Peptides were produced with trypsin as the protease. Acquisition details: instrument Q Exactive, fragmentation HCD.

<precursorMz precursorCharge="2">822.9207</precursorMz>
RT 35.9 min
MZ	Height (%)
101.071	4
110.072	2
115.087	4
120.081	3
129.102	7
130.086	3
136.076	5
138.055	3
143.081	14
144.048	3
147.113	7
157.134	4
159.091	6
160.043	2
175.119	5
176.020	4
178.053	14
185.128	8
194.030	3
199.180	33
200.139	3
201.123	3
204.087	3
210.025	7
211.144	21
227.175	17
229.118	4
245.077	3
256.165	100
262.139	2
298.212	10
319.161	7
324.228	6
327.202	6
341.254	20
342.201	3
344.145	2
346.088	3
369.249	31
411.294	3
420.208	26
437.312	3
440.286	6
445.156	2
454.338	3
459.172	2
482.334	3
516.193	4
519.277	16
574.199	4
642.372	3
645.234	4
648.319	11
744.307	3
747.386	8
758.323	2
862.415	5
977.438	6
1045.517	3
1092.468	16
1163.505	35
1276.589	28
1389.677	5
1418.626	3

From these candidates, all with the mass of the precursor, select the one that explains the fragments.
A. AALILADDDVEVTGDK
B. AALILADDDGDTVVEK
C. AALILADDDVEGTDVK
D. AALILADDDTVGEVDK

A
Count the b and y ions that match: 17 for A, 12 for B, 14 for C and 13 for D.

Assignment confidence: 99%
Fragment assignments:
147.113	y1
262.139	y2
319.161	y3
420.208	y4
519.277	y5
648.319	y6
747.386	y7
862.415	y8
977.438	y9
1092.468	y10
1163.505	y11
1276.589	y12
1389.677	y13
143.081	b2
256.165	b3
369.249	b4
482.334	b5
129.102	y1-H2O
130.086	y1-NH3
115.087	a2
341.254	a4
454.338	a5
157.134	internal-AL-CO
185.128	internal-AL
199.180	internal-LI-CO
201.123	internal-VT
227.175	internal-LI
229.118	internal-VE
298.212	internal-ALI
344.145	internal-DVE
346.088	internal-DDD
411.294	internal-ALIL
445.156	internal-DDDV
459.172	internal-DDVE